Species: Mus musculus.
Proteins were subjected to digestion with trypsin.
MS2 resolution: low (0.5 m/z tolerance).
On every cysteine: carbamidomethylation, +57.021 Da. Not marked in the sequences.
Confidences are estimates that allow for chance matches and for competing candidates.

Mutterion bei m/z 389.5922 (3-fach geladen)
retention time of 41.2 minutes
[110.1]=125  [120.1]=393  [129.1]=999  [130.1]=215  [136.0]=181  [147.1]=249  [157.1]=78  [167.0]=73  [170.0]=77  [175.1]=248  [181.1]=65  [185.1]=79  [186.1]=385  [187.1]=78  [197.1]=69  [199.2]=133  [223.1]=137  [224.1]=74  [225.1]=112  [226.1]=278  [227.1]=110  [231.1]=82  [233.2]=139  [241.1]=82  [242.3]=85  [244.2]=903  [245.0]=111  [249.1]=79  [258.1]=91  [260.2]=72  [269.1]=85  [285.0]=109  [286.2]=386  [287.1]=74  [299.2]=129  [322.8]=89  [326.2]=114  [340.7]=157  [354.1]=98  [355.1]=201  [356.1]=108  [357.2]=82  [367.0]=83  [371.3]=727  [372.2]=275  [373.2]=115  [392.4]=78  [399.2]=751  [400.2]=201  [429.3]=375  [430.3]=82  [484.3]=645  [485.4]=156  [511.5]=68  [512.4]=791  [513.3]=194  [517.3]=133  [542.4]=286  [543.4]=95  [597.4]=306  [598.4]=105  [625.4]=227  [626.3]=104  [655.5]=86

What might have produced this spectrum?
RELILLGKPK
Match confidence: 0.99

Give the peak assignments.
129.1: a1+ or y1-H2O+
147.1: y1+
226.1: y2-H2O+
244.2: y2+
258.1: a2+
286.2: b2+
371.3: a3+
399.2: b3+
400.2: b3+ 13C
429.3: y4+
430.3: y4+ 13C
512.4: b4+
513.3: b4+ 13C
542.4: y5+
543.4: y5+ 13C
625.4: b5+
626.3: b5+ 13C
655.5: y6+